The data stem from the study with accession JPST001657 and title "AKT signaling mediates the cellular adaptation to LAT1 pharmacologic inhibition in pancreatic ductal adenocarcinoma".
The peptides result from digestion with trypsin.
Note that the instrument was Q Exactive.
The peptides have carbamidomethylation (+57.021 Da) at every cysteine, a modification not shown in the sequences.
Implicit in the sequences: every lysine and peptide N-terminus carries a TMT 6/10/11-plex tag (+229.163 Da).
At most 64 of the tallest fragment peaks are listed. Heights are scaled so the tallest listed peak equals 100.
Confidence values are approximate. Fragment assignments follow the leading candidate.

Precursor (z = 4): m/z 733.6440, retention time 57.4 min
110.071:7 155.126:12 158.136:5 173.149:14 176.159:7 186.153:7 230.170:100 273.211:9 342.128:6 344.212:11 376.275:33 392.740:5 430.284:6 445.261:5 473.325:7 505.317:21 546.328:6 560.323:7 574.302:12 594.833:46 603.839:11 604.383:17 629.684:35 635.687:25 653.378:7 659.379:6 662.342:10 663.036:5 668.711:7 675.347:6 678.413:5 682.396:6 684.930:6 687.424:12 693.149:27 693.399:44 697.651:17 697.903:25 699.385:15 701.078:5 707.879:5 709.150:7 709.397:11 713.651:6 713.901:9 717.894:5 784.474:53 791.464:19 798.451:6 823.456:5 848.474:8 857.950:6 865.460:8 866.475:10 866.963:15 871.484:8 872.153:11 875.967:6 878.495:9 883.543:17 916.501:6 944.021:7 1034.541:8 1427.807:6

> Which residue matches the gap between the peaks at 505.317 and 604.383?
Gap 99.066: valine (V), residue mass 99.068.

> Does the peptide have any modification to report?
Yes, namely phosphorylation on S7 and oxidation on M14.

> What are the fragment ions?
m/z 376.275: y1 +K
m/z 505.317: y2 +E
m/z 604.383: y3 +V
m/z 848.474: y5 +PM(ox)
m/z 823.456: y10++
m/z 344.212: b1 +N
m/z 445.261: b2 +T
m/z 574.302: b3 +E
m/z 675.347: b4 +T
m/z 560.323: b6++ +SK
m/z 662.342: b11+++
m/z 687.424: y4-CH4SO
m/z 784.474: y5-CH4SO
m/z 883.543: y6-CH4SO
m/z 791.464: y10-CH4SO++
m/z 594.833: b7-H3PO4++
m/z 707.879: b9-H3PO4++
m/z 944.021: b11-H3PO4++
m/z 709.150: parent-H3PO4++++
m/z 699.385: PEKD internal
m/z 798.451: PEKDV internal
m/z 230.170: intact tag
m/z 709.397: parent-H3PO4++++ M+1

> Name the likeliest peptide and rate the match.
* NTETSKS(ph)PEKDVPM(ox)VEK, 0.98